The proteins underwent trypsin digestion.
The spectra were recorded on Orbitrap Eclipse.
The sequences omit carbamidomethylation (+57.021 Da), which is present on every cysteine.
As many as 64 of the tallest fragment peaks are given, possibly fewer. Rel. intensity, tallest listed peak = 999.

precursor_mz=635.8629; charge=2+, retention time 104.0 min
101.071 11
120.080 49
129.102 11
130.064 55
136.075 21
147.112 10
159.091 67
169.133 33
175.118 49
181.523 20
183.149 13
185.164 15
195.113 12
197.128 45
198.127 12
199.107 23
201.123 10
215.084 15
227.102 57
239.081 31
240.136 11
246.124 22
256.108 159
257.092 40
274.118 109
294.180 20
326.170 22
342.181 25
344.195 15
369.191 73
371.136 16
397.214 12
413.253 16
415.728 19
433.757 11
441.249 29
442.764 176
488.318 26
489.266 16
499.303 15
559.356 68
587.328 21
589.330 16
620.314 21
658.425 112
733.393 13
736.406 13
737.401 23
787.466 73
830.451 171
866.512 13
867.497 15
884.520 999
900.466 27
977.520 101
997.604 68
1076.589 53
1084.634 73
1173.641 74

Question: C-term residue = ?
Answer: R, that is, arginine.

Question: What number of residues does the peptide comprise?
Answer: Peptide length = 11 residues.

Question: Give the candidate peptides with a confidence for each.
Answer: WSIPEVASLLR (confidence 99%)

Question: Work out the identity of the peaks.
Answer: 175.118 (y1); 488.318 (y4); 559.356 (y5); 658.425 (y6); 787.466 (y7); 884.520 (y8); 442.764 (y8++); 997.604 (y9); 499.303 (y9++); 1084.634 (y10); 274.118 (b2); 866.512 (y8-H2O); 867.497 (y8-NH3); 433.757 (y8-H2O++); 256.108 (b2-H2O); 369.191 (b3-H2O); 246.124 (a2); 199.107 (int(PE-CO)); 201.123 (int(SI)); 227.102 (int(PE)); 326.170 (int(PEV)); 159.091 (immonium W)